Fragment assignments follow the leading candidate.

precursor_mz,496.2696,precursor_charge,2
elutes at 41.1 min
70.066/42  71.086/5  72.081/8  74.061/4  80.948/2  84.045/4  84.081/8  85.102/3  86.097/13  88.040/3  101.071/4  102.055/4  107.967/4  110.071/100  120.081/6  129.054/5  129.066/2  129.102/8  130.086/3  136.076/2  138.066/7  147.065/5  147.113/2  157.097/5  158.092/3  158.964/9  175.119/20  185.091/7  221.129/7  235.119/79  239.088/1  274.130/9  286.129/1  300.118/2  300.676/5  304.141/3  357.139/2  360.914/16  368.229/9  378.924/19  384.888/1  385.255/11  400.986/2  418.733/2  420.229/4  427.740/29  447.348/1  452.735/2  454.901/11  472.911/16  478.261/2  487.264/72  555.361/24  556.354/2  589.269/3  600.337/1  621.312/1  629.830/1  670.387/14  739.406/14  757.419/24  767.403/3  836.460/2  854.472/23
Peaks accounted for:
70.066: imm. P
86.097: imm. L/I
88.040: imm. D
110.071: imm. H
157.097: PS-CO internal
158.092: y1-NH3+
175.119: y1+
185.091: PS internal
235.119: b2+
300.118: PSD internal
357.139: PSDG internal
368.229: y3-NH3+
385.255: y3+
418.733: y8-H2O++
427.740: y8++
487.264: parent-H2O++
555.361: y5+
589.269: b6-H2O+
670.387: y6+
739.406: y7-H2O+
757.419: y7+
836.460: y8-H2O+
854.472: y8+
Best match: HPSDGIPLR
Confidence: high
Elemental formula: C43H70N14O13
Theoretical neutral mass: 990.5247 Da
Bond coverage: 6 of 8
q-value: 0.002
Observed mass: 990.525 Da
Order not shown by the fragments: G5-I6, P7-L8

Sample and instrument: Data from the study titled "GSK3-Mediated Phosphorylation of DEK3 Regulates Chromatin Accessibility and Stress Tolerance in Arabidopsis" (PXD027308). Material from Arabidopsis thaliana was analysed. Recorded for this sample: material: seedling nuclei; time: 10 days old; genotype: DEK3 T313D-GFP (phospho-mimic); treatment: GFP immunoprecipitation; extract: anti-GFP pull-down of cross-linked nuclear extract. enzyme=trypsin. Fragmentation was carried out by HCD, with Q Exactive as the instrument.